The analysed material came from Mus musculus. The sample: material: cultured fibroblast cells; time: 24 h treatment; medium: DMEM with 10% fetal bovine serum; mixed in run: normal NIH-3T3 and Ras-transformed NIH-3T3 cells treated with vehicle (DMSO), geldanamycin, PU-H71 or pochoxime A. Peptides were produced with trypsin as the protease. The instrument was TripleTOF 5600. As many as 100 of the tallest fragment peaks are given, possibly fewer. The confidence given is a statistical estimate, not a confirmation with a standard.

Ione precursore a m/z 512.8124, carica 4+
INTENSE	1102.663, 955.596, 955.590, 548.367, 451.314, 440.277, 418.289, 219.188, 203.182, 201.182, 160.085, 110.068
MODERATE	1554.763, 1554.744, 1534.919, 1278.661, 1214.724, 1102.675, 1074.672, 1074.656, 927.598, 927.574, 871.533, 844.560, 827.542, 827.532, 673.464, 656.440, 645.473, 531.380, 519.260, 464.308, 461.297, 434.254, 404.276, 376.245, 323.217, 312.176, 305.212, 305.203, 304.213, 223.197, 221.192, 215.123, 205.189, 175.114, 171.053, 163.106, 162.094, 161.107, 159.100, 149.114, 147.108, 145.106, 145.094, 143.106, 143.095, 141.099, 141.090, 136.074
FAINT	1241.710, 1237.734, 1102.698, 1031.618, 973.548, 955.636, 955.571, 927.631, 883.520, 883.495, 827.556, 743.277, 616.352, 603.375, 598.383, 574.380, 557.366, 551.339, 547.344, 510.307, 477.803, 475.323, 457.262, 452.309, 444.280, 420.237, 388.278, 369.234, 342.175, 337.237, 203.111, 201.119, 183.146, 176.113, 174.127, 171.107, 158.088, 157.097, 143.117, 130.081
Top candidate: [+304.2054]-RIVPGQFLAVDPK[+304.2054]
Match confidence: confident
Next best: none found
PTMs: an iTRAQ 8-plex tag on the N-terminus and an iTRAQ 8-plex tag on K13
Elemental formula: C81[13C]14H158N24[15N]2O23
Intensity explained: 23%
Bonds covered: 6 of 12
Precursor neutral mass: 2047.220 Da
Order taken from the database: R1-V3, P4-G5, L8-D11
Annotation: cleaved tag (305.212) | b(3)^2+ (337.237) | y(1) (451.314) | y(2) (548.367) | b(2)-NH3 (557.366) | a(3) (645.473) | b(3)-NH3 (656.440) | b(3) (673.464) | b(5) (827.542) | a(6) (927.598) | b(6) (955.596) | a(7) (1074.672) | b(7) (1102.663)